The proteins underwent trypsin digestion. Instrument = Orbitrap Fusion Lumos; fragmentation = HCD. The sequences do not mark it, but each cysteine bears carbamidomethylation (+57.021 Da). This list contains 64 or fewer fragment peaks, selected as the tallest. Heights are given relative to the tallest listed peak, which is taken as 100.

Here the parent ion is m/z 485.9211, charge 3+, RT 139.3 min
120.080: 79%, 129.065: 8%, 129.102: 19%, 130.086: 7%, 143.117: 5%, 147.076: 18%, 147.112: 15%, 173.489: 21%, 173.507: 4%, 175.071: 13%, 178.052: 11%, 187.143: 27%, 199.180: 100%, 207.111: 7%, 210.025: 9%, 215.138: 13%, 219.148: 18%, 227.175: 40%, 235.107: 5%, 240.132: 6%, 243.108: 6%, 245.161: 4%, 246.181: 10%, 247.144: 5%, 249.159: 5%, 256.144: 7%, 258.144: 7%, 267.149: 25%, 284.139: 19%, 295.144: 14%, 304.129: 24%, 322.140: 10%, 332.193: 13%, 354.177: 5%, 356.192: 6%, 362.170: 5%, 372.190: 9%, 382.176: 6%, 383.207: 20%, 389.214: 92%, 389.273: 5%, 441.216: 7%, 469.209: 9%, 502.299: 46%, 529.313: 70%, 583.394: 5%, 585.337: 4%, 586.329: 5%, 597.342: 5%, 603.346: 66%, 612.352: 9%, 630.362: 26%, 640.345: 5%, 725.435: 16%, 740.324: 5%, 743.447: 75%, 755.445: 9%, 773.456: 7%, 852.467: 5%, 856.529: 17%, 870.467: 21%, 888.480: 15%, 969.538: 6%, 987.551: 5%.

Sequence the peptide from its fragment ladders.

Neutral precursor mass: 1454.741 Da, from m/z 485.9211 at charge 3+.

For the y series, read from the C-terminus and start from water plus a proton (19.018):
y1 147.112: +128.094 = K
y3 332.193: +185.081 = a mass that would fit A + N, or G + Q
y4 389.214: +57.021 = G
y5 502.299: +113.085 = L/I
y6 603.346: +101.047 = T
y8 773.456: +170.110 = a mass that would fit A + V, or G + L/I
y9 888.480: +115.024 = a gap consistent with D
y10 987.551: +99.071 = V
MH+ exceeds the last y ion by 468.20, corresponding to a gap (residues unknown)

b series read N-terminus first; origin at a proton (1.007):
b2 175.071: +174.064 = a gap consistent with S + S
b3 322.140: +147.069 = F
b4 469.209: +147.069 = F
b? 740.324: +271.115 = a mass that would fit D + R

Joining the ladders at b 740.324 and y 773.456: 57.02 = G
Joining the ladders at b 740.324 and y 603.346: 113.09 = L/I

What the steps support is (174.064 Da)FFV(115.024 Da)GLTLG(185.081 Da)K; they leave the rest open. L is written for L/I.

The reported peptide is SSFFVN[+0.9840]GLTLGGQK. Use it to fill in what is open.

Gap 174.064 -> SS (174.064)
Gap 115.024 -> N[+0.9840] (115.027)
Gap 185.081 -> GQ (185.080)
Total: 1454.741 Da calculated, 1454.741 Da from the precursor.

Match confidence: near certain, 99%
Explained peaks: imm(F) at 120.080, y1-H2O at 129.102, y1-NH3 at 130.086, a2 at 147.076, y1 at 147.112, b2 at 175.071, LT-CO internal at 187.143, SF-CO internal at 207.111, LT internal at 215.138, FV-CO internal at 219.148, SF internal at 235.107, GGQ internal at 243.108, FV internal at 247.144, y2-NH3 at 258.144, FF-CO internal at 267.149, FF internal at 295.144, b3-H2O at 304.129, b3 at 322.140, y3 at 332.193, LGGQ internal at 356.192, FVN[+0.9840] internal at 362.170, y4-NH3 at 372.190, SFF internal at 382.176, y4 at 389.214, a4 at 441.216, b4 at 469.209, y5 at 502.299, y6-H2O at 585.337, y6 at 603.346, b7 at 740.324, y8-H2O at 755.445, y8 at 773.456, y9-H2O at 870.467, y9 at 888.480, y10-H2O at 969.538, y10 at 987.551